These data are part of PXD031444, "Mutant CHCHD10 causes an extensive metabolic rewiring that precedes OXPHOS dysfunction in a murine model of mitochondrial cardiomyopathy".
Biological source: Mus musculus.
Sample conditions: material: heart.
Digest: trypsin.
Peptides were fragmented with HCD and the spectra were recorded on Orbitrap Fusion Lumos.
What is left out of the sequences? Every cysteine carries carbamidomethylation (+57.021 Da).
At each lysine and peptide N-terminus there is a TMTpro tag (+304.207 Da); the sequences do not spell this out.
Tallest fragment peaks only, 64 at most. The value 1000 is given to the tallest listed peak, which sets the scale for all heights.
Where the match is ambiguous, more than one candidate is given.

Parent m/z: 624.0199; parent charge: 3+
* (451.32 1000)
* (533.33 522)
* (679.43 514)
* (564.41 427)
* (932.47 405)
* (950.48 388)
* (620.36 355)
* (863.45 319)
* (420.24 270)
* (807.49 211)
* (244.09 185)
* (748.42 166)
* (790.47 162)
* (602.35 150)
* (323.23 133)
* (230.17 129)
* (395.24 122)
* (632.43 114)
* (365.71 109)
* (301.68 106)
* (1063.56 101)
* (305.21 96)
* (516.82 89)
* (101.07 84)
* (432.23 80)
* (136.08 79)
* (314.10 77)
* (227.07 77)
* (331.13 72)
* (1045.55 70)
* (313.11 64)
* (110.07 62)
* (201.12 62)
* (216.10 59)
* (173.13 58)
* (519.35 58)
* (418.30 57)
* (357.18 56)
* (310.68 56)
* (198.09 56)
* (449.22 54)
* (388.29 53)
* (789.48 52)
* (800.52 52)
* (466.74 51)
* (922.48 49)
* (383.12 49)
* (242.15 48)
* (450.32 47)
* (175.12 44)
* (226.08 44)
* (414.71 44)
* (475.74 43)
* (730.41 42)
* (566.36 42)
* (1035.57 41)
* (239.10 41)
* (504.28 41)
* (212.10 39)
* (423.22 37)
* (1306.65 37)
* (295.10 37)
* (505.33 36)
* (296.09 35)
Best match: DISQDSLQDIK - 0.99
Mods: only the fixed ones
Monoisotopic mass: 1869.0341 Da
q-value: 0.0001
Protein's organism: Mus musculus
Measured neutral mass: 1869.038 Da
Order not shown by the fragments: none
Assignments:
- imm(Q), 101.07
- internal-IS-CO, 173.13
- internal-SQ-H2O, 198.09
- internal-IS, 201.12
- internal-SQ, 216.10
- internal-LQ, 242.15
- internal-QD, 244.09
- whole tag, 305.21
- internal-SQD-H2O, 313.11
- internal-SQD, 331.13
- internal-LQD, 357.18
- y4-H2O(2+), 395.24
- b1, 420.24
- y1, 451.32
- a2, 505.33
- b2, 533.33
- y2, 564.41
- b3-H2O, 602.35
- b3, 620.36
- y3, 679.43
- b4-H2O, 730.41
- b4, 748.42
- y4-H2O, 789.48
- y4-NH3, 790.47
- y4, 807.49
- b5, 863.45
- a6, 922.48
- b6-H2O, 932.47
- b6, 950.48
- a7, 1035.57
- b7-H2O, 1045.55
- b7, 1063.56
- b9, 1306.65